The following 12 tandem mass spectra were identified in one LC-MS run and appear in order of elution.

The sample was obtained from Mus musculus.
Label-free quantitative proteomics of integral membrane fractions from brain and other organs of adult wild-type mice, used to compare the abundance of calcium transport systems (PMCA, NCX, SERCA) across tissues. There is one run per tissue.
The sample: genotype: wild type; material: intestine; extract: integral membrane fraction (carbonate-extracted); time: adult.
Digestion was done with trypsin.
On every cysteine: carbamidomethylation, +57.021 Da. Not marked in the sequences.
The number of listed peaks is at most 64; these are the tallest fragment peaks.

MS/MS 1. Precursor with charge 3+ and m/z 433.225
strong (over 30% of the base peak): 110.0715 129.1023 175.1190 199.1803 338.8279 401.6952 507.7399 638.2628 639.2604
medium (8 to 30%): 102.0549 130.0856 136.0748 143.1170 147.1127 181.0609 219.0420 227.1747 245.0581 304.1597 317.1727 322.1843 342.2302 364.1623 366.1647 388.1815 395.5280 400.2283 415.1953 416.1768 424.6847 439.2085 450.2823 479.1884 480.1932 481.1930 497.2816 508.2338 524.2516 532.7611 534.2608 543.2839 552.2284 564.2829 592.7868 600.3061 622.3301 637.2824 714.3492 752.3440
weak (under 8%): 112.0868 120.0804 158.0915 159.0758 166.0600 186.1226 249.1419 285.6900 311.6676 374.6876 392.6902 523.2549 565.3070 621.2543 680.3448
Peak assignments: {"175.12": "y1", "534.26": "y10-NH3++", "400.23": "y3", "497.28": "y4", "600.31": "b6", "543.28": "b5", "714.35": "b7", "680.34": "y6-H2O", "112.09": "immonium R-NH3", "158.09": "b3++", "249.14": "y4++"}
Top candidate: RGTLDGNSPPQR, strong, 90%
Mods: none; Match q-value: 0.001

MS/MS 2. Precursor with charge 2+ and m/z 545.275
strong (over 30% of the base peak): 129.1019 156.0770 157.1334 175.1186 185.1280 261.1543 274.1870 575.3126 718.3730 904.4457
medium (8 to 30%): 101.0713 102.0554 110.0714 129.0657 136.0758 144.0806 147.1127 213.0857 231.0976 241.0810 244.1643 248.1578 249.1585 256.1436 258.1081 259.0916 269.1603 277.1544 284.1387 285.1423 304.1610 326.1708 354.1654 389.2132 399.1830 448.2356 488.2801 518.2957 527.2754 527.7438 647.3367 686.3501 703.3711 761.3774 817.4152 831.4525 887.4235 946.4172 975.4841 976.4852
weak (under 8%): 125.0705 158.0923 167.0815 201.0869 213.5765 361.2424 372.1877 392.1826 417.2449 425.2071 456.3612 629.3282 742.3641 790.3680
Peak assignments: {"718.37": "y7", "129.10": "y1-H2O", "647.34": "y6", "231.10": "a2", "518.30": "y5", "147.11": "y1", "259.09": "b2", "241.08": "b2-H2O", "354.17": "b3-H2O", "831.45": "y8", "102.06": "a1", "425.21": "b4-H2O", "629.33": "y6-H2O", "417.24": "y4", "372.19": "TGNV internal"}
Top candidate: EEIAETGNVK, very strong, 99%
Mods: none; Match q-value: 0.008
Probable second peptide in the scan: IASNQSVDVR (2+, m/z 544.79): y1 175.12, b2 185.13, y2 274.19, y3 389.21, y4 488.28, y5 575.31, y6 703.37, y7 817.42, y8 904.45, y9 975.48

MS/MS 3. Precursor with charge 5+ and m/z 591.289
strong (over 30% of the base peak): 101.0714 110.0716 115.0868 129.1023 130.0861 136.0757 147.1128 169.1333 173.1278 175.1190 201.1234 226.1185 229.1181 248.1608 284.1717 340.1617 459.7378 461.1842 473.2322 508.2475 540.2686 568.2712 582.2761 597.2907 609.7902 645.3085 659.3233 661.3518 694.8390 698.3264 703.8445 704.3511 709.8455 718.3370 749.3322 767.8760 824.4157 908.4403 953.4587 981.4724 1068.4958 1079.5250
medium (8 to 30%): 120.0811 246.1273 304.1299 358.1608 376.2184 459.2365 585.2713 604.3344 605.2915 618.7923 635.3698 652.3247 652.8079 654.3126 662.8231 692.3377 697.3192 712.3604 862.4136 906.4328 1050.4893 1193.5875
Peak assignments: {"129.10": "y1-H2O", "110.07": "immonium H", "709.85": "y12++", "582.28": "b11++", "540.27": "y9++", "147.11": "y1", "1079.53": "y9", "101.07": "immonium Q", "704.35": "b14++ isotope", "597.29": "y10++", "767.88": "b15++", "130.09": "y1-NH3", "340.16": "PQN internal", "284.17": "y2", "659.32": "b13-H2O++", "703.84": "b14++", "169.13": "a2", "694.84": "b14-H2O++", "120.08": "immonium F", "1193.59": "y10", "652.32": "b6", "862.41": "y23+++", "652.81": "y11-NH3++", "635.37": "y5"}
Top candidate: VPGNFHVSTHSATAQPQNPDMTHTIHK, strong, 90%
Mods: none; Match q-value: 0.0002

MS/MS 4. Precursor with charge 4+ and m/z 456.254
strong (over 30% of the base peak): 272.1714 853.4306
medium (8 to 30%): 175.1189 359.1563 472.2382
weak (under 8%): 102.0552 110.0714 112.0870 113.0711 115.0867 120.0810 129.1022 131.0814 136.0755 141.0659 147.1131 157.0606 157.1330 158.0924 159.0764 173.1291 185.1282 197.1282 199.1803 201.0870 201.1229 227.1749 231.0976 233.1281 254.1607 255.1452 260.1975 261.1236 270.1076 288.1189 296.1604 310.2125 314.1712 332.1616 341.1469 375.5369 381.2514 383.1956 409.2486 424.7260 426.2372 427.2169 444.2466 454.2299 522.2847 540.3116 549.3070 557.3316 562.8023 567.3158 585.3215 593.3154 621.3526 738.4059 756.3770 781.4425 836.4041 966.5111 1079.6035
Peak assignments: {"272.17": "y2", "175.12": "y1", "359.16": "b4", "472.24": "b5", "454.23": "b5-H2O", "159.08": "b2", "562.80": "y9++", "131.08": "a2", "201.09": "EA internal", "567.32": "b6-H2O", "255.15": "y2-NH3", "136.08": "immonium Y", "199.18": "II-CO internal", "233.13": "PY-CO internal", "110.07": "immonium H", "341.15": "b4-H2O", "102.06": "immonium E", "141.07": "b2-H2O", "270.11": "b3-H2O", "444.25": "a5", "375.54": "y9+++", "227.17": "II internal", "314.17": "EAI internal", "585.32": "b6", "288.12": "b3", "185.13": "AI internal", "157.13": "AI-CO internal", "557.33": "a6", "158.09": "y1-NH3", "261.12": "PY internal", "332.16": "PYA internal", "112.09": "immonium R-NH3", "296.16": "EAI-H2O internal", "738.41": "PYALHR internal", "254.16": "y2-H2O", "231.10": "TE internal"}
Top candidate: GTEAIIIPYALHRDPR, very strong, 99%
Mods: none; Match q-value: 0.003

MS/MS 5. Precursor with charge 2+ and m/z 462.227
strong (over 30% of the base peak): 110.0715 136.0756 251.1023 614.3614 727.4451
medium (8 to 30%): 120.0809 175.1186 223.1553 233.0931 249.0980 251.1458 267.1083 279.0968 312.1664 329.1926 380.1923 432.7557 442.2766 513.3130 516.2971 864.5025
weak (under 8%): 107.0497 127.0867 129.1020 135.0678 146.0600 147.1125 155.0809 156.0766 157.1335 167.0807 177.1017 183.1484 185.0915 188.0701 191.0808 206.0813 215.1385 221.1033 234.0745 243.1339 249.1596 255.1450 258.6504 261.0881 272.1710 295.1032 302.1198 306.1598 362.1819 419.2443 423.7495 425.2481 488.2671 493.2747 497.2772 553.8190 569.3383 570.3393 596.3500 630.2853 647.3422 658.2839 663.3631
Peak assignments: {"120.08": "immonium F", "516.30": "y4", "233.09": "a2", "175.12": "y1", "258.65": "y4++", "663.36": "y5", "261.09": "b2", "419.24": "y3", "306.16": "y2"}
Top candidate: EMFPIMR, strong, 90%
Mods: none; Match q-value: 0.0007
Probable second peptide in the scan: DYLEHITAIGPR (3+, m/z 462.25): y2 272.17, b2 279.10, y3 329.19, y4 442.28, y5 513.31, y6 614.36, b5 658.28, y7 727.45, y8 864.50

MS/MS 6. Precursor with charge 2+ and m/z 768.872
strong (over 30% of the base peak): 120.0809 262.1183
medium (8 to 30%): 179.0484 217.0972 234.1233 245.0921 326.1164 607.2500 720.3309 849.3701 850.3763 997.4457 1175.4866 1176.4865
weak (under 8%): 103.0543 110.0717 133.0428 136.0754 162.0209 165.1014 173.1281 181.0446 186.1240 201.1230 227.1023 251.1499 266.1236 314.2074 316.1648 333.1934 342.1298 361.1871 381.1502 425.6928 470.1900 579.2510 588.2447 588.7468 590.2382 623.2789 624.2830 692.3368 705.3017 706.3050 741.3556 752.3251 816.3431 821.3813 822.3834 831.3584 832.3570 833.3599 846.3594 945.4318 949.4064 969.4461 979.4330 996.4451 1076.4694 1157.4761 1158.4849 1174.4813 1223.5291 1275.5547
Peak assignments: {"120.08": "immonium F", "201.12": "b2", "110.07": "immonium H", "846.36": "y8", "314.21": "b3", "173.13": "a2", "945.43": "y9", "590.24": "y6-H2O", "1223.53": "y11", "1076.47": "y10"}
Top candidate: SLLFMVTHDDGSSK, strong, 90%
Mods: none; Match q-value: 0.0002
Probable second peptide in the scan: FNVPEDQHLEFC (2+, m/z 767.83): y1 179.05, b2 262.12, y2 326.12, b3 361.19, y5 705.30, y6 833.36, y9 1174.48

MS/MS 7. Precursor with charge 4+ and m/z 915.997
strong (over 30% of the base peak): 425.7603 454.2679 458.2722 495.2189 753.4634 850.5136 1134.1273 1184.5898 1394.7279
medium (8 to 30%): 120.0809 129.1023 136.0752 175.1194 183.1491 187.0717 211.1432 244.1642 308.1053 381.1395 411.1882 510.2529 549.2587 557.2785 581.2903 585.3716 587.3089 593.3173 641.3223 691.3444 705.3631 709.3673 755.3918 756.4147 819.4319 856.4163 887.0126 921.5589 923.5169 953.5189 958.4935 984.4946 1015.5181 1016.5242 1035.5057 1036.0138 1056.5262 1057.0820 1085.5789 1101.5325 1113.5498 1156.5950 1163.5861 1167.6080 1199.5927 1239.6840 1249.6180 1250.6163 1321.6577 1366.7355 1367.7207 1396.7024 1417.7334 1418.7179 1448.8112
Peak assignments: {"850.51": "y8", "425.76": "y8++", "1134.13": "y23++", "1184.59": "b12", "495.22": "PGPAGD internal", "1394.73": "b14", "753.46": "y7", "183.15": "PL-CO internal", "1366.74": "a14", "921.56": "y9", "1448.81": "y14", "1156.60": "a12", "1113.55": "b11", "1057.08": "y21++", "856.42": "b8", "641.32": "b13++", "756.41": "y23+++", "585.37": "y5", "175.12": "y1", "557.28": "b11++", "887.01": "y17++", "984.49": "b21-H2O++", "1085.58": "y22++", "1056.53": "b10", "211.14": "PL internal"}
Top candidate: ETSGRPLDSIGAPLPGPAGDPVKPTSLEAPPAPLLSR, strong, 90%
Mods: none; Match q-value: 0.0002

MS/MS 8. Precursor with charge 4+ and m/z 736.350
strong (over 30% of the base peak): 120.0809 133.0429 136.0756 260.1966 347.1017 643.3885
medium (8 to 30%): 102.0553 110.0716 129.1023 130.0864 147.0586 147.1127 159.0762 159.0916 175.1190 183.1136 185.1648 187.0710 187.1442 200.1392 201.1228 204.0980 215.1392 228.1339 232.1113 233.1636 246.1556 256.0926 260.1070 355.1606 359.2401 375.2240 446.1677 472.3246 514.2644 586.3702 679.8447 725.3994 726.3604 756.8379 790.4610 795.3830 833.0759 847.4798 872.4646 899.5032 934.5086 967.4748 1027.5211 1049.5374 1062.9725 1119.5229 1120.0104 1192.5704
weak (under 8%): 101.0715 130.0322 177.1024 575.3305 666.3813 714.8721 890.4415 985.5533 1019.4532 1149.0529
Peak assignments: {"120.08": "immonium F", "347.10": "b3", "133.04": "immonium C(cam)", "260.20": "y2", "136.08": "immonium Y", "159.08": "a2", "129.10": "y1-H2O", "147.11": "y1", "795.38": "y19+++", "1192.57": "y19++", "833.08": "y20+++", "110.07": "immonium H", "872.46": "y7", "187.07": "b2", "446.17": "b4", "725.40": "y6", "130.09": "y1-NH3", "375.22": "y3", "967.47": "y15++", "102.06": "immonium E", "985.55": "y8", "1149.05": "y18++", "890.44": "y14-NH3++"}
Top candidate: DACVISSEFHERDTFYIFNHVDIK, very strong, 99%
Mods: only the fixed ones; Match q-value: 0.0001

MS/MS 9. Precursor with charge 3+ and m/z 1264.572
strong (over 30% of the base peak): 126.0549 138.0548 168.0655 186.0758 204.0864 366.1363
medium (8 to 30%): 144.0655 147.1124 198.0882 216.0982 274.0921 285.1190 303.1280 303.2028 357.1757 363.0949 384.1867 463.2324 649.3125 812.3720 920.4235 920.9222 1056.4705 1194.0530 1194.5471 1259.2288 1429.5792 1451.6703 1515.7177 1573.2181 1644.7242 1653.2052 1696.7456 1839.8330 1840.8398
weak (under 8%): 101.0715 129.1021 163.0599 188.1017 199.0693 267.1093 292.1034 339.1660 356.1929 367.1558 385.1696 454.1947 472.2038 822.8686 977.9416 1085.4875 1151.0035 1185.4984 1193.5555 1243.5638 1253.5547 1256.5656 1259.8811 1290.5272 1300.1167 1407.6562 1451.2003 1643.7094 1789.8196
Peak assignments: {"216.10": "b2", "1194.55": "y20++ 2nd isotope", "920.92": "y15++ isotope", "285.12": "b3-H2O", "1194.05": "y20++ isotope", "812.37": "y6", "463.23": "y4", "920.42": "y15++", "649.31": "y5", "1840.84": "y15 isotope", "384.19": "b4-H2O", "303.13": "b3", "303.20": "y3", "363.09": "SCD internal", "1644.72": "y13 isotope", "147.11": "y1", "198.09": "b2-H2O", "1839.83": "y15", "385.17": "b4-NH3", "1193.56": "y20++", "1643.71": "y13", "472.20": "b5-NH3", "129.10": "y1-H2O", "1290.53": "b12-NH3", "101.07": "a1", "199.07": "b2-NH3", "188.10": "a2"}
Top candidate: QSSVSCDQSSQLVSMTLNPVSKEDEGWYWCGVK, strong, 90%
Mods: only the fixed ones; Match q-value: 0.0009

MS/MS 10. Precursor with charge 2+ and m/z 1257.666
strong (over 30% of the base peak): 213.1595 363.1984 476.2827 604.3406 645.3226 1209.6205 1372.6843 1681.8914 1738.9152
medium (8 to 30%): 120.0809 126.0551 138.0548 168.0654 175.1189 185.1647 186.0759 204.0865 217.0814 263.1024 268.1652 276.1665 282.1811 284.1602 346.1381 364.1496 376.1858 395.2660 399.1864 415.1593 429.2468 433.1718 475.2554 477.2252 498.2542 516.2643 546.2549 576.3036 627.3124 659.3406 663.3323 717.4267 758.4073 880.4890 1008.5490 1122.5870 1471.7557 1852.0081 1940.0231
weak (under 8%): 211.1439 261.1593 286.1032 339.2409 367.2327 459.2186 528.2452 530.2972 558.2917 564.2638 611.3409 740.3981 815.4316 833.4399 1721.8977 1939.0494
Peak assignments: {"1738.92": "y15", "1372.68": "y11", "363.20": "y3", "1681.89": "y14", "1209.62": "y10", "213.16": "b2", "604.34": "y5", "476.28": "y4", "645.32": "b6-H2O", "364.15": "FDT internal", "185.16": "a2", "1471.76": "y12", "717.43": "y6", "376.19": "LFD internal", "880.49": "y7", "346.14": "FDT-H2O internal", "175.12": "y1", "120.08": "immonium F", "1122.59": "y9", "758.41": "b7-H2O", "475.26": "b4", "663.33": "b6", "1852.01": "y16", "576.30": "b5", "263.10": "FD internal", "1008.55": "y8", "276.17": "y2", "217.08": "DT internal", "268.17": "IGP internal", "815.43": "b8-H2O", "833.44": "b8", "211.14": "PL internal", "261.16": "LF internal", "367.23": "GPLV internal", "1721.90": "y15-NH3", "558.29": "b5-H2O"}
Top candidate: VLFDTSIGPLVYSNQYLQISTR, very strong, 99%
Mods: none; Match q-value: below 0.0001

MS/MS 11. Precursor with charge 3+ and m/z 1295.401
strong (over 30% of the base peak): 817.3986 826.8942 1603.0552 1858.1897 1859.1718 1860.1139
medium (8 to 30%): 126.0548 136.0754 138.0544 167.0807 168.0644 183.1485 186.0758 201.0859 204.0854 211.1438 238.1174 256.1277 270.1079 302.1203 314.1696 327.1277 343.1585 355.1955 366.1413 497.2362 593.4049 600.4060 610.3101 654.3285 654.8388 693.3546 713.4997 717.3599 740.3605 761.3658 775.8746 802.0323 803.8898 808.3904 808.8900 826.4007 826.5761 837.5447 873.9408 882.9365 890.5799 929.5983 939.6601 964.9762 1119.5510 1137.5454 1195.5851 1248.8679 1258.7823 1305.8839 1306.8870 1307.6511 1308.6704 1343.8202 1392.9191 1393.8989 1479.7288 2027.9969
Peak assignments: {"1603.06": "y15", "1858.19": "y18", "817.40": "b16-H2O++", "740.36": "b14++", "929.60": "y18++", "802.03": "y15++", "1137.55": "b10", "136.08": "immonium Y", "826.40": "b16++", "238.12": "PSA-H2O internal", "873.94": "b17-H2O++", "1306.89": "y12 isotope", "1305.88": "y12", "1307.65": "b12", "1248.87": "y11", "256.13": "PSA internal", "1392.92": "y13", "775.87": "b15++", "826.58": "y7", "600.41": "y5", "693.35": "b6", "314.17": "b3", "183.15": "PL-CO internal", "211.14": "PL internal", "713.50": "y6", "837.54": "y16++", "343.16": "GLGD internal", "882.94": "b17++", "1119.55": "b10-H2O", "201.09": "b2", "1479.73": "b14", "939.66": "y8", "355.20": "VPSA internal", "654.33": "b12++"}
Top candidate: AELIEHPM(ox)SIGLGDATLYVPSAPLSGPVLILILNILK, very strong, 99%
Mods: oxidation on M8; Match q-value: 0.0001

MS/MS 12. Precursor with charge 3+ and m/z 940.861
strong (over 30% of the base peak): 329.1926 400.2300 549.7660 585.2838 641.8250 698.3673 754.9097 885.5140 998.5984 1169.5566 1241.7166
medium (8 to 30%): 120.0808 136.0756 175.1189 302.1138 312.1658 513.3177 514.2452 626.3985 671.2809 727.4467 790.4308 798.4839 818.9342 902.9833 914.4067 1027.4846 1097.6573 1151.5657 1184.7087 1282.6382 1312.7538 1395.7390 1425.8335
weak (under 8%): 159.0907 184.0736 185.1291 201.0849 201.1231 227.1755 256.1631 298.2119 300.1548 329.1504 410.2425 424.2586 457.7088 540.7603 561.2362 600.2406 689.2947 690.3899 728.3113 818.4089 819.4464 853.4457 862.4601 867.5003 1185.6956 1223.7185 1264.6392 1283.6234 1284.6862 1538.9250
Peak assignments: {"329.19": "y3", "400.23": "y4", "998.60": "y10", "1241.72": "y13", "885.51": "y9", "1169.56": "b14", "1312.75": "y14", "727.45": "y7", "798.48": "y8", "513.32": "y5", "175.12": "y1", "626.40": "y6", "1184.71": "y12", "1282.64": "b15", "1425.83": "y15", "914.41": "b11", "1097.66": "y11", "312.17": "y3-NH3", "1027.48": "b12", "1395.74": "b16", "1151.57": "b14-H2O", "671.28": "b8-H2O", "1264.64": "b15-H2O", "728.31": "b9-H2O", "561.24": "b6", "300.15": "b3", "298.21": "ALL internal", "1538.93": "y16", "1223.72": "y13-H2O", "185.13": "AL internal", "227.18": "LL internal", "867.50": "y9-H2O", "201.12": "LS internal", "256.16": "ALA internal", "201.08": "b2", "689.29": "b8", "600.24": "b7-H2O"}
Top candidate: EAVGGM(ox)GAGPALAALLLAGSVLSATLLAPGR, very strong, 99%
Mods: oxidation on M6; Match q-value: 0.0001